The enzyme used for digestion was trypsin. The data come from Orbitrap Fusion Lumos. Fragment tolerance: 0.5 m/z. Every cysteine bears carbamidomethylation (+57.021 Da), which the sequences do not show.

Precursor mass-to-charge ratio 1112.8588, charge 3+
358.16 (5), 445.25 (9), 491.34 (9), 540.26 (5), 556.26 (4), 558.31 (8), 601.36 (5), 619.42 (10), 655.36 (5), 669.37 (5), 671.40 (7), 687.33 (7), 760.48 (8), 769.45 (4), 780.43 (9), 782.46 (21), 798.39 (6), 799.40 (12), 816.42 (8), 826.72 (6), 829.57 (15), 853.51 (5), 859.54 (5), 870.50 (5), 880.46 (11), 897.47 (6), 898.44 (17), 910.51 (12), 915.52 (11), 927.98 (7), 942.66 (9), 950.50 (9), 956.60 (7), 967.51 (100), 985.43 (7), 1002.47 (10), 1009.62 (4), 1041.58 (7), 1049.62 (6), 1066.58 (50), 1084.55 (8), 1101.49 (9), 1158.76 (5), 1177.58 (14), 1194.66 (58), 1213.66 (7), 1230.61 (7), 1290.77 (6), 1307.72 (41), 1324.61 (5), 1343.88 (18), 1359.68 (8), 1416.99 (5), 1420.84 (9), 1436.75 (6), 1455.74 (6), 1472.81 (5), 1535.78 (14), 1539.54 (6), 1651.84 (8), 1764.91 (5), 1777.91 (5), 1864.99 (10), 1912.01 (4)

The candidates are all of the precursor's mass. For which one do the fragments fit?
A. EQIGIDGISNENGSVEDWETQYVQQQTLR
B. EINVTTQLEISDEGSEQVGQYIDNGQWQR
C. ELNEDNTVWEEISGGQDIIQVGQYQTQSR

It is C, ELNEDNTVWEEISGGQDIIQVGQYQTQSR. Counting the matched b and y ions gives 1 for A, 4 for B and 19 for C.

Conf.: 99%
Assigned peaks:
491.34: y4+
619.42: y5+
782.46: y6+
910.51: y7+
967.51: y8+
1066.58: y9+
1194.66: y10+
1307.72: y11+
1420.84: y12+
1535.78: y13+
1777.91: y16+
1864.99: y17+
816.42: b7+
915.52: b8+
1101.49: b9+
1230.61: b10+
1472.81: b12+
780.43: b13++
1049.62: y9-NH3+
1177.58: y10-NH3+
1290.77: y11-NH3+
880.46: y16-H2O++
798.39: b7-H2O+
799.40: b7-NH3+
897.47: b8-H2O+
898.44: b8-NH3+
1084.55: b9-NH3+
1213.66: b10-NH3+
1455.74: b12-NH3+
687.33: a6+